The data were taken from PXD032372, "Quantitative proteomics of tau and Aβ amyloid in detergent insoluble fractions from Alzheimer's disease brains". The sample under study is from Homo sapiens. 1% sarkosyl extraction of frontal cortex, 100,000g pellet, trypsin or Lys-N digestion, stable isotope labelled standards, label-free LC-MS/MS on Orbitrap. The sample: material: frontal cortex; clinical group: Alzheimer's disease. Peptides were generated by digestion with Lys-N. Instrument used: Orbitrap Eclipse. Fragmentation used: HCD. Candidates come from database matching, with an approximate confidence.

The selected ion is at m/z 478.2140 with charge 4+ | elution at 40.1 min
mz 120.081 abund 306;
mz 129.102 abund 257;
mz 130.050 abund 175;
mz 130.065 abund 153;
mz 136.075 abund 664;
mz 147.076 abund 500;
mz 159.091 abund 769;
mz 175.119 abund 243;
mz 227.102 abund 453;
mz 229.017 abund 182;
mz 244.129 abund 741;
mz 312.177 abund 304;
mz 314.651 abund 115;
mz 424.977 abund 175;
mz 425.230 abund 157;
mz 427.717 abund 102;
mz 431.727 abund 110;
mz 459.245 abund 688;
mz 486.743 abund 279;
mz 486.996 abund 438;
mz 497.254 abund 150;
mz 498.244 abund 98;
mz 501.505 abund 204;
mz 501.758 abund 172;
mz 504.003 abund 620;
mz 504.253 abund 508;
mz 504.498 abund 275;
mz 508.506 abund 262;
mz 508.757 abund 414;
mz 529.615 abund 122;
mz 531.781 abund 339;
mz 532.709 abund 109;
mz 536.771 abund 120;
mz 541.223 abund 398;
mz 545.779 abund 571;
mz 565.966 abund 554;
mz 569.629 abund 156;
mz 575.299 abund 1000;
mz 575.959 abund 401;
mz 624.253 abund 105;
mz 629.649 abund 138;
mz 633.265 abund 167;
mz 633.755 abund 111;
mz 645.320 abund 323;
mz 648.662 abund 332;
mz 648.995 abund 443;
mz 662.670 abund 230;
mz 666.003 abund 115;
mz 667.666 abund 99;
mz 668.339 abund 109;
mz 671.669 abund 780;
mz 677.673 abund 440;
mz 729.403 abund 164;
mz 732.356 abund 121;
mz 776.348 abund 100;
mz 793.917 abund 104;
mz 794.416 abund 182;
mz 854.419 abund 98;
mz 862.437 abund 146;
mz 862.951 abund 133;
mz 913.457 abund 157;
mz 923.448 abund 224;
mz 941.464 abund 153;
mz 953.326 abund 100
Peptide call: KDDGC[Carbamidomethyl]YRGEPSWFHR (prob. 0.99)
Elemental formula: C83H116N26O25S
Calculated mass: 1908.8326 Da
Bond coverage: 8 of 14
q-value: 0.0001
From protein: Transgelin-3 (TAGLN3, Q9UI15)
Taxon: Homo sapiens
Measured neutral mass: 1908.827 Da
Order taken from the database: K1-D2, G4-E9
Interpreted peaks:
120.081 → imm F
136.075 → imm Y
159.091 → imm W
175.119 → y1
227.102 → b2-NH3
244.129 → b2
312.177 → y2
314.651 → y4-NH3++
459.245 → y3
532.709 → b9-NH3++
541.223 → b9++
624.253 → b11-H2O++
633.265 → b11++
645.320 → y4
732.356 → y5
776.348 → y12++